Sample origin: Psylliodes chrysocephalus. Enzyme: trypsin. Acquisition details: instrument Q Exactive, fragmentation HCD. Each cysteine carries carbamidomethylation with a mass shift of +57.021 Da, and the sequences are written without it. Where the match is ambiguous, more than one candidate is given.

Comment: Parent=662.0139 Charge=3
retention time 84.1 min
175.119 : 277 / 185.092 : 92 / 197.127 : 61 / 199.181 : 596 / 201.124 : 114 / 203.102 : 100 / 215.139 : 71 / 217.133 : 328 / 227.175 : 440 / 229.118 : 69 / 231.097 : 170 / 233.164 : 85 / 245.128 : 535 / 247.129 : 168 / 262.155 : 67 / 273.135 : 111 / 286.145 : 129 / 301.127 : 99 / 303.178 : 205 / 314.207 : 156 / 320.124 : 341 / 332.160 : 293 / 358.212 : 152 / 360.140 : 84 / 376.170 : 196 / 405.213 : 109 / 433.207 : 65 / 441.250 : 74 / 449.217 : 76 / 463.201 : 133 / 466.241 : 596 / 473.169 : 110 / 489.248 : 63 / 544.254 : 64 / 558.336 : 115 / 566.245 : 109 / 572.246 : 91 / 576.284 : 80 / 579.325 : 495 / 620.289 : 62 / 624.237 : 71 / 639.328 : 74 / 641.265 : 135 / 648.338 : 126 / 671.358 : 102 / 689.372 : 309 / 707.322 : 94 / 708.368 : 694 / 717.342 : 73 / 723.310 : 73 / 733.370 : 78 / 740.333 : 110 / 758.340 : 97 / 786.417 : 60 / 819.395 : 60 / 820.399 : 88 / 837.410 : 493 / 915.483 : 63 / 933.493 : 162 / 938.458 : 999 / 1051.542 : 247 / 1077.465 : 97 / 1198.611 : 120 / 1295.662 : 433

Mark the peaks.
175.119  y1+
185.092  internal-SP
197.127  internal-IT-H2O
199.181  a2+
201.124  internal-LS
203.102  internal-TE-CO
215.139  internal-IT
217.133  internal-PF-CO
227.175  b2+
231.097  internal-TE
245.128  internal-PF
303.178  y2+
314.207  b3+
332.160  internal-SPF
358.212  internal-PFI
360.140  internal-TEE
376.170  internal-PFM
405.213  internal-LYQ
449.217  y3-NH3+
463.201  internal-SPFM
466.241  y3+
579.325  y4+
620.289  internal-PFMPF
639.328  y10-H2O++
648.338  y10++
671.358  b6-H2O+
689.372  b6+
708.368  y5+
717.342  internal-PFITEE
733.370  internal-PFMPFI
786.417  b7+
819.395  y6-H2O+
837.410  y6+
915.483  b8-H2O+
933.493  b8+
938.458  y7+
1051.542  y8+
1198.611  y9+
1295.662  y10+

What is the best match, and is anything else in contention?
LLSPFMPFITEELYQR - secure, 99%

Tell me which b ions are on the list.
b2, b3, b6, b7 and b8.

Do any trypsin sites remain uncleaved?
No site was missed.